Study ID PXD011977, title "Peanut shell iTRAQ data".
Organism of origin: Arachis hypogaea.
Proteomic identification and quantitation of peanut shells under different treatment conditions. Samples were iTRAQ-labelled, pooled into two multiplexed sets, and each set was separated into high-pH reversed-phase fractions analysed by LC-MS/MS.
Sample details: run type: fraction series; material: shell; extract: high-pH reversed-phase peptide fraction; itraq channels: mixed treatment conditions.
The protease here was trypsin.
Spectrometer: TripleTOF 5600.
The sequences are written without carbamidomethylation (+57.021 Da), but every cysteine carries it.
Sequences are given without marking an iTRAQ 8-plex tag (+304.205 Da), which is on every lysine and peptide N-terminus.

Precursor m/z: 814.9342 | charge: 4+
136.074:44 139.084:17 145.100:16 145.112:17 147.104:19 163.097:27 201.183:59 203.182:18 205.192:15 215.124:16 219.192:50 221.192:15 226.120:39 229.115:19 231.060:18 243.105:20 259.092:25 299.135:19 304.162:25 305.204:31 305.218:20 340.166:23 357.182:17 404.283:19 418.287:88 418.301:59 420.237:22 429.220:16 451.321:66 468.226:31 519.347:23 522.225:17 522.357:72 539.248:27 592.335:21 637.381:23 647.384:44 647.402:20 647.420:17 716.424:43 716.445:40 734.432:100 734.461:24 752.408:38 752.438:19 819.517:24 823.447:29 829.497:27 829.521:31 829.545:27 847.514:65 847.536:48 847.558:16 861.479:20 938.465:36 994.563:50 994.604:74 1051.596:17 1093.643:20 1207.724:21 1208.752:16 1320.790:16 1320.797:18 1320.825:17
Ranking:
1. ITGASLFVNLPQNQAFSLIDAN[+0.9840]DAK 0.99
Elemental formula: C132[13C]14H234N36[15N]2O45 | Monoisotopic mass: 3255.7601 Da | Precursor mass error: -16.1 ppm | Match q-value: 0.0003
Annotation:
418.301  b1
451.321  y1
519.347  b2
522.357  y2
637.381  y3
647.402  b4
716.424  b5-H2O
734.432  b5
752.408  y4
823.447  y5
829.497  b6-H2O
847.514  b6
938.465  y6
994.604  b7
1093.643  b8
1320.790  b10